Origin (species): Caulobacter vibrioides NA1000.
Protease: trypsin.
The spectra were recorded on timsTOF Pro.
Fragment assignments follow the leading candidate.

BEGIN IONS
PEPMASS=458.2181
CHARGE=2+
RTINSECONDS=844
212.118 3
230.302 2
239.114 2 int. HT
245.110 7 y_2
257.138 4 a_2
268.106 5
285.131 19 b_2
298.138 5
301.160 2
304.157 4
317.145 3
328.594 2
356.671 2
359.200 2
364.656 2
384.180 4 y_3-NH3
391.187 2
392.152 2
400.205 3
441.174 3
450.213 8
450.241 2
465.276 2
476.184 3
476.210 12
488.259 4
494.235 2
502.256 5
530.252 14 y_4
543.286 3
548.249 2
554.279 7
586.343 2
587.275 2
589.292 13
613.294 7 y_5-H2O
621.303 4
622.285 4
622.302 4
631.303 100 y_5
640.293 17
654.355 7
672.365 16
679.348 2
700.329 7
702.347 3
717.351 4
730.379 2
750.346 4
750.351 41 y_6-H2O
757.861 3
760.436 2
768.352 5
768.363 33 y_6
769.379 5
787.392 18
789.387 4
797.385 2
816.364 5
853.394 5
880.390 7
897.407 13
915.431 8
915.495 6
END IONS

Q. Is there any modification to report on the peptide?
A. None.

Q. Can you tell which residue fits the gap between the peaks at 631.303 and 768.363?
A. The gap comes to 137.060. The residue that fits is histidine (H), residue mass 137.059.

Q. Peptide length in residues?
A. 7 amino acid residues.

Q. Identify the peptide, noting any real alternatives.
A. FHTERPE
Assignment confidence: 90%

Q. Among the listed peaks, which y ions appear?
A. y2, y4, y5 and y6.

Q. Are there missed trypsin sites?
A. No missed sites.

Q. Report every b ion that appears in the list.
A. b2.

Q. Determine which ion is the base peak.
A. The signal at m/z 631.303 is annotated y_5: the last 5 residues (TERPE), charge 1+.